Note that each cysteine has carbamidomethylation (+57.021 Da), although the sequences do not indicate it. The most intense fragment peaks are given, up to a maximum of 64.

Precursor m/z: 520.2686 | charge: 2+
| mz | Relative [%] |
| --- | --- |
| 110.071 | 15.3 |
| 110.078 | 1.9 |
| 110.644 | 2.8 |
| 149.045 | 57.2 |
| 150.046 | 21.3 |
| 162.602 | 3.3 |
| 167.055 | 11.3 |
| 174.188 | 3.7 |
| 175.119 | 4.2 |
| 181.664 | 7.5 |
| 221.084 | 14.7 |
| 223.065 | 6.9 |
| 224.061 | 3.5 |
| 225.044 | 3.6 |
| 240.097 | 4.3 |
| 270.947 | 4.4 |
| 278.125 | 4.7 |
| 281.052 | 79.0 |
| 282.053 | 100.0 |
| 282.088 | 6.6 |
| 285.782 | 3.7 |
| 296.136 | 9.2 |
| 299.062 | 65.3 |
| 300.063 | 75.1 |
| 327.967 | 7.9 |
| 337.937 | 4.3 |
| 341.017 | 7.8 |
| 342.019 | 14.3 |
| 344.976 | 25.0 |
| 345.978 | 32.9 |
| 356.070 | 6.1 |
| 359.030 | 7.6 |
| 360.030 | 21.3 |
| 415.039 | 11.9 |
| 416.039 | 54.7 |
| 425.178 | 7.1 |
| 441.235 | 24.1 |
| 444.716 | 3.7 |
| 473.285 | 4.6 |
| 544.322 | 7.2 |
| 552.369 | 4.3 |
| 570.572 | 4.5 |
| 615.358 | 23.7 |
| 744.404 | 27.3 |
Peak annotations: immonium H = 110.071, y1+ = 175.119, b3-H2O+ = 278.125, b3+ = 296.136, b4+ = 425.178, y9++ = 441.235, y5+ = 473.285, y6+ = 544.322, y7+ = 615.358, y8+ = 744.404
Proposed sequence: SAHEAAGAAVR 0.99
Modified residues: none
Formula: C42H70N16O15
Calculated mass: 1038.5207 Da
Bonds covered: 6 of 10
Protein match: Argininosuccinate lyase (argH, P9WPY7)
Residues: 388-398
Precursor neutral mass: 1038.523 Da

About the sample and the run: The origin of the sample is Mycobacterium tuberculosis H37Rv. Proteins were cut into peptides with trypsin. The data come from Orbitrap Eclipse.